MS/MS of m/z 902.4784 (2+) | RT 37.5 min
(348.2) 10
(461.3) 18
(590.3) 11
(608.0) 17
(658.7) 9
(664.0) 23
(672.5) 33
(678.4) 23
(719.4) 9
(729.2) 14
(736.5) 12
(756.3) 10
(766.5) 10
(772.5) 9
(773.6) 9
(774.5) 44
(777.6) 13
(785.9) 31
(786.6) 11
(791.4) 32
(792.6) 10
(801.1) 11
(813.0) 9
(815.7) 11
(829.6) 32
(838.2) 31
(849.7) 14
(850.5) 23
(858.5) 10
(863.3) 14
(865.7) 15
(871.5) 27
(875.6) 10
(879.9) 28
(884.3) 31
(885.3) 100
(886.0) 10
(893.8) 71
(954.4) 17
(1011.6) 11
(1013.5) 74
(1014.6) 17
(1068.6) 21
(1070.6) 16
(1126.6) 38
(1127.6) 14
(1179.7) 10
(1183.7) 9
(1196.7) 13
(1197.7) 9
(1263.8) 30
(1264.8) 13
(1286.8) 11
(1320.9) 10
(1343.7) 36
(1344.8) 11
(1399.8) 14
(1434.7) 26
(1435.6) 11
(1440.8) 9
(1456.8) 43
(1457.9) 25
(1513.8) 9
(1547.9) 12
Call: [+57.0215]-KALGNHIYNQFINSK
How sure: 40%
Alternative assignments: K[+57.0215]ALGNHIYNQFINSK 10%
Same sequence; the site is what is uncertain.
Measured neutral mass: 1802.942 Da
Annotated peaks (best match): 348.2: y3 +NSK | 461.3: y4 +I | 736.5: y6 +QF | 850.5: y7 +N | 1013.5: y8 +Y | 1126.6: y9 +I | 1263.8: y10 +H | 1434.7: y12 +GN | 1547.9: y13 +L | 774.5: y13^2 | 678.4: b6 | 791.4: b7 +I | 954.4: b8 +Y | 1068.6: b9 +N | 1196.7: b10 +Q | 1343.7: b11 +F | 672.5: b11^2 | 1456.8: b12 +I | 785.9: b13^2 +N | 829.6: b14^2 +S | 719.4: y6-NH3 | 1179.7: b10-NH3 | 893.8: parent-H2O^2 | 792.6: b7 isotope | 1014.6: y8 isotope | 1127.6: y9 isotope | 1197.7: b10 isotope | 1264.8: y10 isotope | 1344.8: b11 isotope | 1435.6: y12 isotope | 1457.9: b12 isotope

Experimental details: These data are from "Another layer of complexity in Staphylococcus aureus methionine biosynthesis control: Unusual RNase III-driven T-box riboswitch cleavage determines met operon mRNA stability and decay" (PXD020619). The specimen is from Staphylococcus aureus subsp. aureus str. Newman. Conditions of this sample: strain: Newman; material: cells; medium: chemically defined medium without methionine; treatment: methionine addition after methionine deprivation; dose: 10 mM methionine; time: 240 min after methionine addition; method: Orbitrap Elite, label-free. Digestion enzyme: trypsin. Fragmented by CID. Fragment m/z values are accurate only to about 0.5.